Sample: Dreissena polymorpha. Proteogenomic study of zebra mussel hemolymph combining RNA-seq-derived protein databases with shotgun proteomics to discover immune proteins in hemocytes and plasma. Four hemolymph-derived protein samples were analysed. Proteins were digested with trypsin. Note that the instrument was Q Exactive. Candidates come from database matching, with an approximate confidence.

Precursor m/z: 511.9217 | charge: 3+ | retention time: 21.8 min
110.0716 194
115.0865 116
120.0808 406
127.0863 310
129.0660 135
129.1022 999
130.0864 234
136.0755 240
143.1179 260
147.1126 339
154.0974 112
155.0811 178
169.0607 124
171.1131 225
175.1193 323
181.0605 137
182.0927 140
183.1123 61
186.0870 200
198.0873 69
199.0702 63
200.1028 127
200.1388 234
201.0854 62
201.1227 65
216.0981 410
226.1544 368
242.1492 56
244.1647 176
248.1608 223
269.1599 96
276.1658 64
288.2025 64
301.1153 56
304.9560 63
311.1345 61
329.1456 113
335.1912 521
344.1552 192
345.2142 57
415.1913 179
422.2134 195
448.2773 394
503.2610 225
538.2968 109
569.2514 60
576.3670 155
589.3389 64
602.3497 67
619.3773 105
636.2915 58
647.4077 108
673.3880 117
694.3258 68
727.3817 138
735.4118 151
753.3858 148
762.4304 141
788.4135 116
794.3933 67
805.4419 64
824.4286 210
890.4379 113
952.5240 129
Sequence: SQQAEGQDAK[Carbamyl]ISTK
Reliability: 0.90
PTMs: carbamylation on K10
Chemical formula: C61H104N20O26
Calculated mass: 1532.7431 Da
Error: +0.1 ppm
Matched intensity: 40%
Cleavages seen: 9 of 13
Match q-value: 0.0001
Protein: RRM domain-containing protein (DPMN_017848, A0A9D4S7U8)
Position in protein: 151-164
Precursor neutral mass: 1532.743 Da
Peak assignments: y1+ = 147.1126, y2+ = 248.1608, y3+ = 335.1912, y4+ = 448.2773, y5+ = 619.3773, y7+ = 805.4419, b2+ = 216.0981, b3+ = 344.1552, b4+ = 415.1913, b13++ = 694.3258, y1-H2O+ = 129.1022, y1-NH3+ = 130.0864, y5-NH3+ = 602.3497, y6-NH3+ = 673.3880, y7-NH3+ = 788.4135, b2-H2O+ = 198.0873, b2-NH3+ = 199.0702, internal GQD = 301.1153, internal QAE-H2O = 311.1345, internal QAE = 329.1456